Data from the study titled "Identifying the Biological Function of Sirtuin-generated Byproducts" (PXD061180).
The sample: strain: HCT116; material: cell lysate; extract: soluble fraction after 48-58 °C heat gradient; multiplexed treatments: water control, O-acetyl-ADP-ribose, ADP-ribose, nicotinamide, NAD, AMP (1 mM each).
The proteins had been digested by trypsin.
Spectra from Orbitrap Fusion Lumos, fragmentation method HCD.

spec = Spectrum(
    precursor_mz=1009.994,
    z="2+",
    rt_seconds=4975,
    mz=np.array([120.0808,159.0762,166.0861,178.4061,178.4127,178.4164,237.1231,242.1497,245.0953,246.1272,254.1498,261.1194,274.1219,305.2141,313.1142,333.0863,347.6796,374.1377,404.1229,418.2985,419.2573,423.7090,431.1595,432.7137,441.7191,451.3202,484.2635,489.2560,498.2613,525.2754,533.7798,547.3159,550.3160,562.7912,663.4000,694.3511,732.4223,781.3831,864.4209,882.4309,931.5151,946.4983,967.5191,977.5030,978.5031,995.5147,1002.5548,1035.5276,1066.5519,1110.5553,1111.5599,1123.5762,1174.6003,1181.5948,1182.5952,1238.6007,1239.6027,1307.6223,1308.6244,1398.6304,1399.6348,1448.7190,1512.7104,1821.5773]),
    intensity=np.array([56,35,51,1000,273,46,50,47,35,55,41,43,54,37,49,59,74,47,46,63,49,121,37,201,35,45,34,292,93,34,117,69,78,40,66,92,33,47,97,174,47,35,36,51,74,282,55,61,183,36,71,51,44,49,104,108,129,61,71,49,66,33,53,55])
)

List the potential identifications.
(tmtpro)-NQM(ox)STIAGDC(cam)LLSAAF (99%)

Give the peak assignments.
120.0808 is immonium F, 166.0861 is y1, 237.1231 is y2, 242.1497 is IAG internal, 305.2141 is cleaved tag, 333.0863 is GDC(cam) internal, 404.1229 is AGDC(cam) internal, 419.2573 is b1, 547.3159 is b2, 694.3511 is b3, 781.3831 is b4, 864.4209 is b5-H2O, 882.4309 is b5, 931.5151 is b6-CH4SO, 967.5191 is a6, 977.5030 is b6-H2O, 995.5147 is b6, 1002.5548 is b7-CH4SO, 1066.5519 is b7, 1123.5762 is b8, 1174.6003 is b9-CH4SO, 1238.6007 is b9, 1239.6027 is b9 iso1, 1307.6223 is y13-H2O, 1308.6244 is y13-H2O iso1, 1398.6304 is b10, 1399.6348 is b10 iso1

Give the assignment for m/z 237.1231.
The ion y2 accounts for m/z 237.1231: the last 2 residues (AF), charge 1+.

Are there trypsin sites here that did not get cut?
No.